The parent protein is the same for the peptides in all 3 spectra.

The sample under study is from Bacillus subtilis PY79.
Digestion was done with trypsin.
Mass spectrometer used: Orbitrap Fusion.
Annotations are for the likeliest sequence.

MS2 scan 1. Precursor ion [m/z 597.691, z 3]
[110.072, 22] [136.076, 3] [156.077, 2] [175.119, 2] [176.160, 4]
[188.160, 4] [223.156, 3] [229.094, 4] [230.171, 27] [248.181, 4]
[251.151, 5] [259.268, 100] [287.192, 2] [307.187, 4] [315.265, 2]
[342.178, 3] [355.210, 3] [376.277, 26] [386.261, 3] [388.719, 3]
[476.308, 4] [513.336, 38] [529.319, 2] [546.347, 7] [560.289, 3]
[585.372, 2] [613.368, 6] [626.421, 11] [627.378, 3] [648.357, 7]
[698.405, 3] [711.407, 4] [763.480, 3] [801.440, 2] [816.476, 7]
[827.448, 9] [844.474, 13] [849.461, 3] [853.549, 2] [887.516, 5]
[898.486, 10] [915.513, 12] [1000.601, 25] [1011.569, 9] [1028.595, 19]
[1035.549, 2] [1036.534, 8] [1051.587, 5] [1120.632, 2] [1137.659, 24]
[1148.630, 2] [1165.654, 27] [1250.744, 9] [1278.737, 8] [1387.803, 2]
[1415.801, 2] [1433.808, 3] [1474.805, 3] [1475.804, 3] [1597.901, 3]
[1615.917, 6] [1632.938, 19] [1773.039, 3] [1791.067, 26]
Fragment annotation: [(376.28, "y1 +K[+229.1629]"), (513.34, "y2 +H"), (626.42, "y3 +L"), (763.48, "y4 +H"), (844.47, "b5"), (915.51, "b6 +A"), (1028.60, "b7 +L"), (1165.65, "b8 +H"), (1278.74, "b9 +L"), (1415.80, "b10 +H"), (698.41, "b4-NH3"), (827.45, "b5-NH3"), (898.49, "b6-NH3"), (1011.57, "b7-NH3"), (1148.63, "b8-NH3"), (816.48, "a5"), (887.52, "a6"), (1000.60, "a7"), (1137.66, "a8"), (1250.74, "a9"), (1387.80, "a10"), (1791.07, "precursor"), (110.07, "imm. H"), (230.17, "cleaved tag")]
What it could be:
  [+229.1629]-SLREEALHLHK[+229.1629] (0.99)

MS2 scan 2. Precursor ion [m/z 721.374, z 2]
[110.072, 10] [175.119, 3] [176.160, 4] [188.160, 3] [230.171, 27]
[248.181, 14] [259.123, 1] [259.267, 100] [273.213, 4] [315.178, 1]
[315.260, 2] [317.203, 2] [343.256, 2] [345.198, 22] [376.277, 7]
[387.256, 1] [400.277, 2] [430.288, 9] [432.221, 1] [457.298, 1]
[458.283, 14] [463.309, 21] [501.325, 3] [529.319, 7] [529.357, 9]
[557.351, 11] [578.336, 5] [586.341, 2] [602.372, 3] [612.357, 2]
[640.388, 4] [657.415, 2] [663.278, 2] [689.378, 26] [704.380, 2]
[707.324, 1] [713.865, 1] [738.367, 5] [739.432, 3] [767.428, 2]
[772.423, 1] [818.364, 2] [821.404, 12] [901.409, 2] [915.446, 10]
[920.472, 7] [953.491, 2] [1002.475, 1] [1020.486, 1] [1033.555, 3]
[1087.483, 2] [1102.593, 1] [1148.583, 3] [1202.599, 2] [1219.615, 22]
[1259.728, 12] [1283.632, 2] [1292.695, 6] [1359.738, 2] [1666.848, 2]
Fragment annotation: [(376.28, "y1 +K[+229.1629]"), (463.31, "y2 +S"), (578.34, "y3 +D"), (738.37, "y4 +C[+57.0215]"), (345.20, "b1 +[+229.1629]-D"), (458.28, "b2 +I"), (557.35, "b3 +V"), (704.38, "b4 +M[+15.9949]"), (821.40, "y5-CH4SO"), (920.47, "y6-CH4SO"), (1033.56, "y7-CH4SO"), (640.39, "b4-CH4SO"), (915.45, "b6-CH4SO"), (1002.48, "b7-CH4SO"), (317.20, "a1"), (430.29, "a2"), (529.36, "a3"), (689.38, "precursor-CH4SO++"), (230.17, "cleaved tag")]
What it could be:
  [+229.1629]-DIVM[+15.9949]C[+57.0215]DSK[+229.1629] (0.99)

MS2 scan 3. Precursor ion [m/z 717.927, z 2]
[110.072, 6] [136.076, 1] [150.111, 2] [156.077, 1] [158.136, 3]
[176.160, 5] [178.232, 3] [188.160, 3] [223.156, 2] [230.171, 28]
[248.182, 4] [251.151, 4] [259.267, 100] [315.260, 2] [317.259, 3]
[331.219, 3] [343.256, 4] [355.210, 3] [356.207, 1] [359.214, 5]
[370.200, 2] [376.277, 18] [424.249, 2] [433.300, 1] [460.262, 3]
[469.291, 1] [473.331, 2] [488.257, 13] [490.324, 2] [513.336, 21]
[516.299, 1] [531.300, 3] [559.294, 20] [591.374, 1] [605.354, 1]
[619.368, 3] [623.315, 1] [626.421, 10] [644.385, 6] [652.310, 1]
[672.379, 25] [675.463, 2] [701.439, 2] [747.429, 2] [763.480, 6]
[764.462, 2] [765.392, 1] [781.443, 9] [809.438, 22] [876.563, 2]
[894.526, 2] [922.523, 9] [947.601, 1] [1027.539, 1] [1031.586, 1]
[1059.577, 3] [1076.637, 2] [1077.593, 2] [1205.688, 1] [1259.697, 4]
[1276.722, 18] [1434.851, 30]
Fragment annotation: [(376.28, "y1 +K[+229.1629]"), (513.34, "y2 +H"), (626.42, "y3 +L"), (763.48, "y4 +H"), (876.56, "y5 +L"), (947.60, "y6 +A"), (1076.64, "y7 +E"), (359.21, "b1 +[+229.1629]-E"), (488.26, "b2 +E"), (559.29, "b3 +A"), (672.38, "b4 +L"), (809.44, "b5 +H"), (922.52, "b6 +L"), (1059.58, "b7 +H"), (331.22, "a1"), (460.26, "a2"), (531.30, "a3"), (644.39, "a4"), (781.44, "a5"), (894.53, "a6"), (1031.59, "a7"), (1434.85, "precursor"), (110.07, "imm. H"), (230.17, "cleaved tag")]
What it could be:
  [+229.1629]-EEALHLHK[+229.1629] (0.99)

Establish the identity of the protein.
Bifunctional malic/malolactic enzyme (ytsJ, O34962).

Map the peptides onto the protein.
SLREEALHLHK (2-12), EEALHLHK (5-12), DIVMCDSK (210-217).

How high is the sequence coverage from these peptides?
Covered: 19 of 410 residues = 5%.